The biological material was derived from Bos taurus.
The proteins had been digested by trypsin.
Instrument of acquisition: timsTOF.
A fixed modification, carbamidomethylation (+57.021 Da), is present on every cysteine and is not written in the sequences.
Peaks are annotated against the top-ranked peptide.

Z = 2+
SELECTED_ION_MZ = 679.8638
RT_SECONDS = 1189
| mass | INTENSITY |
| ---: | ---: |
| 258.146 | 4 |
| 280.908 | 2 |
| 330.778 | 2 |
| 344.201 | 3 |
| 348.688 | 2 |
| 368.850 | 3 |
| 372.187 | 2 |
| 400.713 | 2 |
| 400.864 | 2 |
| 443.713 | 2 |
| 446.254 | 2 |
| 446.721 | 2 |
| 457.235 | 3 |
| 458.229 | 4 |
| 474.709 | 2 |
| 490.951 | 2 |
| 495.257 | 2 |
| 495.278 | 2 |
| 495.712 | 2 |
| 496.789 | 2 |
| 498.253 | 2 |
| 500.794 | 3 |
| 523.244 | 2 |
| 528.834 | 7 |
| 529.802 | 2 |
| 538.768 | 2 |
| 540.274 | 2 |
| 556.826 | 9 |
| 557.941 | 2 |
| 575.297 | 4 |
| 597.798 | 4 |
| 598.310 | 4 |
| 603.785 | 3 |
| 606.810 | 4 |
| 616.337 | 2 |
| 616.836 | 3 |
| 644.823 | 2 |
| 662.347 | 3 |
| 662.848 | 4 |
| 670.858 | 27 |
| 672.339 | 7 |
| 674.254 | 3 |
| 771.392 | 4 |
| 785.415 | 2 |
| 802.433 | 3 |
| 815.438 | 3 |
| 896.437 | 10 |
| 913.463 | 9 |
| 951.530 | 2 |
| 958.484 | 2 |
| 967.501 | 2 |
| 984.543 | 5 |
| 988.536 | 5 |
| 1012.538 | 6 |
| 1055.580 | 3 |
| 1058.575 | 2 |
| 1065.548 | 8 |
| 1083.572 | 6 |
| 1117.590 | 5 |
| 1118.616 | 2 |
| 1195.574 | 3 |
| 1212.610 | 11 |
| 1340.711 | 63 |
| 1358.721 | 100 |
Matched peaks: 258.146 is y2-H2O, 348.688 is b6-NH3²⁺, 446.254 is y4, 457.235 is b8²⁺, 458.229 is b4, 498.253 is b9-NH3²⁺, 575.297 is y5, 597.798 is b11-H2O²⁺, 606.810 is b11²⁺, 670.858 is precursor-H2O²⁺, 785.415 is y7-NH3, 802.433 is y7, 896.437 is b8-NH3, 913.463 is b8, 984.543 is a9, 988.536 is y9, 1012.538 is b9, 1055.580 is a10, 1065.548 is b10-H2O, 1083.572 is b10, 1117.590 is y10, 1195.574 is b11-NH3, 1212.610 is b11, 1358.721 is precursor
First choice: QLESVRAEVAEK (confidence 0.99)
Chemical formula: C57H99N17O21
Bonds covered: 9 of 11
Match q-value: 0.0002
Protein's organism: Bos taurus
Precursor neutral mass: 1357.713 Da
Order taken from the database: Q1-L2, R6-A7